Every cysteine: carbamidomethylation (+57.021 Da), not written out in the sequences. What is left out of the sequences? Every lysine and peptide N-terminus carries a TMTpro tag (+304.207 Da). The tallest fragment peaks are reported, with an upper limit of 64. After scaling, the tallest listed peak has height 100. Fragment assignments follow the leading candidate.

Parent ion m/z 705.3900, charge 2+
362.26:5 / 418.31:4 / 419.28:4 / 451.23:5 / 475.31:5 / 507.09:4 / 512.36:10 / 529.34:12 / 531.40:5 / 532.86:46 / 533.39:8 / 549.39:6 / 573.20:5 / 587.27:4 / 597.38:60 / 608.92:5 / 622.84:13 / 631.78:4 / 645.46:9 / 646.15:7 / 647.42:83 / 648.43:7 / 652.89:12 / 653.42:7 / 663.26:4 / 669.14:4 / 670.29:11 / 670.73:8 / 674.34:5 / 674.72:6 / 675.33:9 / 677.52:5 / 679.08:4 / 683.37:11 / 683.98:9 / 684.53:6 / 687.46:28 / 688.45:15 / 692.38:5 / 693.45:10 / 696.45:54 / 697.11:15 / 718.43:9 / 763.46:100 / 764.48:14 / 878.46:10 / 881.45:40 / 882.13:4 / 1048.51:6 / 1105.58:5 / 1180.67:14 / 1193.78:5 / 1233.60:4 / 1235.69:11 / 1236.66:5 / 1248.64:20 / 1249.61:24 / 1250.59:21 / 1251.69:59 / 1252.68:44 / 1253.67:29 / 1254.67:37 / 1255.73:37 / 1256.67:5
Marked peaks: 362.26: b(1), 419.28: b(2), 512.36: y(5)-NH3, 529.34: y(5), 647.42: b(4), 648.43: b(4) iso1, 674.34: y(6)-H2O, 675.33: y(6)-NH3, 692.38: y(6), 696.45: parent-H2O++, 718.43: b(5), 763.46: y(7), 764.48: y(7) iso1, 878.46: y(8), 881.45: b(6), 1048.51: y(10), 1235.69: b(10), 1236.66: b(10) iso1
Proposed sequence: GGIDAYPGTVR
P(correct): 0.99
Elemental formula: C56[13C]7H101N15[15N]2O19 | Theoretical neutral mass: 1408.7635 Da | Mass error: +1.4 ppm | Share of listed intensity explained: 37% | Bond coverage: 7 of 10 | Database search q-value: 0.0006 | Protein: Beta-phosphoglucomutase (KY5_7209, A0A291QL20) | Order not fixed by the main ion series: P7-V10

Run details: In terms of species, the sample is from Streptomyces formicae. Recorded for this sample: material: whole-cell biomass; medium: SFM agar; time: 5 days growth. The proteins underwent trypsin digestion. How were the spectra acquired? On Orbitrap Eclipse, using CID. Fragments were measured at unit resolution, so match them within 0.5 m/z.